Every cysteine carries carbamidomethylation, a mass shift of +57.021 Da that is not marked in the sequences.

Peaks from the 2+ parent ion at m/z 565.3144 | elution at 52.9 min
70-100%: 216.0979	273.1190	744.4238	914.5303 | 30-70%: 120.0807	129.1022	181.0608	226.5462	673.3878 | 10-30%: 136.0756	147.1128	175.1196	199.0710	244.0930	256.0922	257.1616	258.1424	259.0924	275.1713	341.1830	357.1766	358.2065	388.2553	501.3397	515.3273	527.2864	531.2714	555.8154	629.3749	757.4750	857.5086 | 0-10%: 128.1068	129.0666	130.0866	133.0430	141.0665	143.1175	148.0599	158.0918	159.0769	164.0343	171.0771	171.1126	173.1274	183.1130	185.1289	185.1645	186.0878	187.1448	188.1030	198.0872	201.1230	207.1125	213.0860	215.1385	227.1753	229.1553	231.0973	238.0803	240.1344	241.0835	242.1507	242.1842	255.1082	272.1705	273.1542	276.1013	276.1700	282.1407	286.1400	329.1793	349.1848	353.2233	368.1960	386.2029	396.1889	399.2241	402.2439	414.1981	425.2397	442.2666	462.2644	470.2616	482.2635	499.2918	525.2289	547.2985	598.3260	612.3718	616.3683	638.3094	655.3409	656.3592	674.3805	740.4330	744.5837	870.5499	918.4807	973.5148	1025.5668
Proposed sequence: SQGIAGDLLQK 99%
PTMs: none
Molecular formula: C48H84N14O17
Calculated mass: 1128.6139 Da
Precursor mass error: +0.3 ppm
Source protein: HD domain-containing protein (CBS1_04845, A0ABX5QSN6)
Assigned peaks: [(147.11, "y1+"), (275.17, "y2+"), (388.26, "y3+"), (501.34, "y4+"), (616.37, "y5+"), (673.39, "y6+"), (744.42, "y7+"), (857.51, "y8+"), (914.53, "y9+"), (216.10, "b2+"), (273.12, "b3+"), (386.20, "b4+"), (129.10, "y1-H2O+"), (130.09, "y1-NH3+"), (257.16, "y2-H2O+"), (258.14, "y2-NH3+"), (656.36, "y6-NH3+"), (1025.57, "y10-NH3+"), (198.09, "b2-H2O+"), (199.07, "b2-NH3+"), (255.11, "b3-H2O+"), (256.09, "b3-NH3+"), (368.20, "b4-H2O+"), (188.10, "a2+"), (358.21, "a4+"), (129.07, "int(AG)"), (143.12, "int(GI-CO)"), (158.09, "int(QG-CO)"), (171.11, "int(GI)"), (185.13, "int(IA)"), (186.09, "int(QG)"), (227.18, "int(LL)"), (242.15, "int(LQ)"), (244.09, "int(AGD)"), (286.14, "int(GDL)"), (357.18, "int(IAGD)"), (399.22, "int(GDLL)"), (470.26, "int(DLLQ)")]

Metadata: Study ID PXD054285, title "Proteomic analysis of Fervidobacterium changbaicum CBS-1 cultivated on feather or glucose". The sample analysed here came from Fervidobacterium changbaicum. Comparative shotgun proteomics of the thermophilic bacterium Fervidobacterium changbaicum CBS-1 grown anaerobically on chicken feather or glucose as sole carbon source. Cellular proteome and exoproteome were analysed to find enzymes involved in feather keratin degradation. Proteolytic enzyme: trypsin. The data come from Orbitrap Exploris 480.